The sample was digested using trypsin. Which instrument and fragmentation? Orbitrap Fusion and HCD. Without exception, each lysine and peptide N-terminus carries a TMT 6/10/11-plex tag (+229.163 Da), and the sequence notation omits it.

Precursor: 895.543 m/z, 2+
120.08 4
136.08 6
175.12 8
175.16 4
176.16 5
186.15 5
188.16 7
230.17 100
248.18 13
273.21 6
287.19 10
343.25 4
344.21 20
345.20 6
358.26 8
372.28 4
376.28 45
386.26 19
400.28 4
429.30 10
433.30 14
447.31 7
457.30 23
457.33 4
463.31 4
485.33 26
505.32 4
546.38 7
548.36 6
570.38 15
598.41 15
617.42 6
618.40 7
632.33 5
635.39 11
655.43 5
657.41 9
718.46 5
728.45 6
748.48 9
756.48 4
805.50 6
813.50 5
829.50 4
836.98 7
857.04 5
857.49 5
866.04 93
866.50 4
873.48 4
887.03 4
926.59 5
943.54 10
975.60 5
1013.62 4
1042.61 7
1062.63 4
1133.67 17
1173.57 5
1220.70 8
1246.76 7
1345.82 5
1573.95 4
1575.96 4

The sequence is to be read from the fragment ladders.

The precursor appears at m/z 895.543 with charge 2+; its neutral mass is 1789.071 Da.

Beginning at water plus a proton (19.018), read the y ions from the C-terminus:
y1 376.28: +357.26 = K(+229.16)
y2 447.31: +71.03 = A
y3 548.36: +101.05 = T
y4 635.39: +87.03 = S
y5 748.48: +113.09 = L/I
y 1062.63: +314.15 = a gap (could be Q + W, in either order)
y 1133.67: +71.04 = A
y 1220.70: +87.03 = S
From the last y ion to the intact peptide (MH+): 569.38 = a gap of unknown composition

Series: b; read from: N-terminus; start: a proton (1.007):
b1 344.21: +343.20 = N with the terminal +229.16
b2 457.30: +113.09 = L/I
b3 570.38: +113.08 = L/I
b4 657.41: +87.03 = S
b5 728.45: +71.04 = A
b6 829.50: +101.05 = T
b7 943.54: +114.04 = N
b8 1042.61: +99.07 = V

The peptide that matches is NLISATNVLSTAK, with a calculated mass of 1789.071 Da. The steps do not tell L from I, so the letters chosen there are not shown by the ladders.

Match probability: 99%
Ion assignments: {"cleaved tag": 230.17, "b(1)": 344.21, "y(1)-H2O": 358.26, "y(1)": 376.28, "a(2)": 429.30, "y(2)": 447.31, "b(2)": 457.30, "y(3)": 548.36, "b(3)": 570.38, "y(4)": 635.39, "b(4)": 657.41, "b(5)": 728.45, "y(5)": 748.48, "b(6)": 829.50, "p-NH3++": 887.03, "b(7)": 943.54, "b(8)": 1042.61, "y(8)": 1062.63, "y(9)": 1133.67, "y(10)": 1220.70}